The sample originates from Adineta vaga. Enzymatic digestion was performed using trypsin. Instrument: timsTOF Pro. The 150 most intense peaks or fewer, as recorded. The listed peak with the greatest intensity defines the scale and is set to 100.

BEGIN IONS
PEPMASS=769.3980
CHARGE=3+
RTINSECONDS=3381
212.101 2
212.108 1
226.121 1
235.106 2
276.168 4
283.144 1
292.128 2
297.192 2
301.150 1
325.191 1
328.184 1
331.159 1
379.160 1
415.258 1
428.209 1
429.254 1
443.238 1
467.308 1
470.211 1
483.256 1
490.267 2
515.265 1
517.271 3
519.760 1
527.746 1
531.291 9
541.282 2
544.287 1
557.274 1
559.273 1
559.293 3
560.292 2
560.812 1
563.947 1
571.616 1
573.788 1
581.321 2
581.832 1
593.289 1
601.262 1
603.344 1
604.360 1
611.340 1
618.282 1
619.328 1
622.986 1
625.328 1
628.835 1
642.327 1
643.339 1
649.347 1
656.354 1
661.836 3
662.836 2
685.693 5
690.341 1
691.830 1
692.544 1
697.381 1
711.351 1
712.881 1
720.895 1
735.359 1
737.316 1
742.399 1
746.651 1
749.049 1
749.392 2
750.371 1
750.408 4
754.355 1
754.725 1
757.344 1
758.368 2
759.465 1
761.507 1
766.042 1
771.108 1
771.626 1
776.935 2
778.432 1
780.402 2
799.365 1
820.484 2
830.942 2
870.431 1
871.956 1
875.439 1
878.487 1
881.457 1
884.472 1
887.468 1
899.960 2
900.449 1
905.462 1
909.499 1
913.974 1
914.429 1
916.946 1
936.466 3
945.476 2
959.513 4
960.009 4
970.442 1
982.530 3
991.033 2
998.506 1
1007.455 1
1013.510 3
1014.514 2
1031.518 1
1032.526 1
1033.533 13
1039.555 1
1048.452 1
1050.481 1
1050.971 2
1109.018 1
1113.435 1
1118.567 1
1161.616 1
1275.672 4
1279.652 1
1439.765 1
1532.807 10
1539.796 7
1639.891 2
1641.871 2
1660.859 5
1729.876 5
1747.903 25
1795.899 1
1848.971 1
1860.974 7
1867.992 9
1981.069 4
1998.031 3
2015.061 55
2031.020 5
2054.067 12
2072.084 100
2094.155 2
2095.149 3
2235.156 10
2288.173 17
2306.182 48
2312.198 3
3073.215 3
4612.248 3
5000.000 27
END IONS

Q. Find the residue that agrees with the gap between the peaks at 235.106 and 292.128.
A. Measured gap 57.022 versus residue mass 57.021: a match to glycine (G).

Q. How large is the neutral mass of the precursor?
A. First m/z − 1.00728, then × 3: 2305.172 Da.

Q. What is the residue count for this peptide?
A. It contains 22 residues.

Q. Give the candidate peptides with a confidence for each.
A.
#1 AYGPGLSQGTVNKPADFIVDTR: 0.99

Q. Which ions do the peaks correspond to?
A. 235.11 [b2], 276.17 [y2], 292.13 [b3], 297.19 [internal KPA], 325.19 [internal GPGL], 483.26 [internal PGLSQ], 490.27 [y4], 517.27 [y9^2], 531.29 [a6], 541.28 [b6-H2O], 559.29 [b6], 560.29 [b6+i], 581.32 [y10^2], 603.34 [y5], 750.41 [y6], 757.34 [b8-NH3], 830.94 [y15^2], 899.96 [b18-H2O^2], 900.45 [b18-NH3^2], 914.43 [b10-H2O], 936.47 [y8], 959.51 [y18^2], 960.01 [y18^2+i], 1013.51 [b11-H2O], 1014.51 [b11-H2O+i], 1031.52 [b11], 1032.53 [b11+i], 1033.53 [y9], 1161.62 [y10], 1275.67 [y11], 1532.81 [y14], 1660.86 [y15], 1729.88 [y16-H2O], 1747.90 [y16], 1860.97 [y17], 1998.03 [y19-NH3], 2015.06 [y19], 2031.02 [b20], 2054.07 [y20-H2O], 2072.08 [y20], 2235.16 [y21], 2306.18 [p]

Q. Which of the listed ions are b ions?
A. b2, b3, b6, b11 and b20.

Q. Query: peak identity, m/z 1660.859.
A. For m/z 1660.859, the assignment is y15: the last 15 residues (QGTVNKPADFIVDTR), charge 1+.